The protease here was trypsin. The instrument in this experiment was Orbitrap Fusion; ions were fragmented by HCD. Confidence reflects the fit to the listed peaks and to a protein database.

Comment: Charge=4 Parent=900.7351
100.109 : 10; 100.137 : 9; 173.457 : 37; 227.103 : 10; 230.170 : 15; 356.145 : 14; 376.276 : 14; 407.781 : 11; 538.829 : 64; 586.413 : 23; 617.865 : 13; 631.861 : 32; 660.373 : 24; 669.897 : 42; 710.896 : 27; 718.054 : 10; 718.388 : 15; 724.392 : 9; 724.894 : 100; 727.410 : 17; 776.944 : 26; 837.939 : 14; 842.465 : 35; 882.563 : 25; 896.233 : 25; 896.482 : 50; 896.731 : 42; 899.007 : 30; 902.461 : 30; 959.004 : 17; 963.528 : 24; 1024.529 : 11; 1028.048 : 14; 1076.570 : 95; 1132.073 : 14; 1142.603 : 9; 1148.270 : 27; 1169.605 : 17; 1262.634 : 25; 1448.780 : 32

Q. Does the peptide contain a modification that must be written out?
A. Yes, the peptide bears a TMT 6/10/11-plex tag on the N-terminus, a TMT 6/10/11-plex tag on K1, deamidation on N5 and a TMT 6/10/11-plex tag on K25.

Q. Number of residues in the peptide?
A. Peptide length = 25 residues.

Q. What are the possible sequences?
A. [TMT6plex]-K[TMT6plex]LNFN[Deamidated]GEGEPEELMVDNWRPAQPLK[TMT6plex]
Est. probability: 98%

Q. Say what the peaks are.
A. {"227.103": "internal-EP", "230.170": "tag ion", "356.145": "internal-EPE", "376.276": "y1", "407.781": "b3(2+)", "538.829": "b5(2+)", "586.413": "y3", "631.861": "b7(2+)", "660.373": "b8(2+)", "669.897": "y9(2+)", "718.054": "y16(3+)", "718.388": "y16(3+) isotope", "724.894": "b9(2+)", "727.410": "y10(2+)", "776.944": "y11(2+)", "837.939": "b11(2+)", "842.465": "y12(2+)", "882.563": "y6", "896.233": "parent-H2O(4+)", "896.482": "parent-NH3(4+)", "896.731": "parent-NH3(4+) isotope", "899.007": "y13(2+)", "902.461": "b12(2+)", "959.004": "b13(2+)", "963.528": "y14(2+)", "1024.529": "b14(2+)", "1028.048": "y15(2+)", "1076.570": "y16(2+)", "1169.605": "y18(2+)", "1262.634": "y20(2+)", "1448.780": "b9"}

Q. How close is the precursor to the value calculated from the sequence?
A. The calculated m/z equals 900.7338; accordingly, the error equals +1.4 ppm.

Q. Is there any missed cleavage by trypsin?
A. 1 skipped, after K1.

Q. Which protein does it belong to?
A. Carbonic anhydrase 2 (CA2, P00918), residues 227 to 251.

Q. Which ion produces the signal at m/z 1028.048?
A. m/z 1028.048 = y15(2+); the last 15 residues (EELMVDNWRPAQPLK), charge 2+.